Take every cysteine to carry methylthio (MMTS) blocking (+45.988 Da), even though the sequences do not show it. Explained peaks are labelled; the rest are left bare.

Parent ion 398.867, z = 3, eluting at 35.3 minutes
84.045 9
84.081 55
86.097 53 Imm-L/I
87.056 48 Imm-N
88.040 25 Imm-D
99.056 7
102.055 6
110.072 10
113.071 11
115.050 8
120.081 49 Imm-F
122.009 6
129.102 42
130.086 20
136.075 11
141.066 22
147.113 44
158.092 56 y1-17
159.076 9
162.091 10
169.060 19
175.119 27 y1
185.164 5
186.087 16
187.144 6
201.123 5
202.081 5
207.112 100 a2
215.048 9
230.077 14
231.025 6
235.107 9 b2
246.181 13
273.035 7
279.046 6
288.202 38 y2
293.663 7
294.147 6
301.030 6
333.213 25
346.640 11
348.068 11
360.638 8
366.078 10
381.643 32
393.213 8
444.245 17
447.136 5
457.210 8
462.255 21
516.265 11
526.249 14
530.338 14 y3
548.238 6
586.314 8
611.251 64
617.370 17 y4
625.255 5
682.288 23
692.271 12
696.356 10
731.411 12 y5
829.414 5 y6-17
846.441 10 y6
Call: SFNDNSK(gg)IR (high, 90%)
Modified residues: a diglycine remnant of ubiquitin on K7
Molecular formula: C49H79N17O18
Explained intensity: 39%
Cleavages seen: 7 of 8
From protein: Pyruvate decarboxylase isozyme 1 (PDC1, P06169)
Residues the ladder does not order: S1-F2

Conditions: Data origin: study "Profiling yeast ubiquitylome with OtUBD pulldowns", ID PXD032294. The analysed material came from Saccharomyces cerevisiae. Sample details: material: whole cell lysate, affinity pulldown eluate; medium: YPD; time: mid-exponential phase. The proteins underwent trypsin digestion. MS/MS acquired on Q Exactive.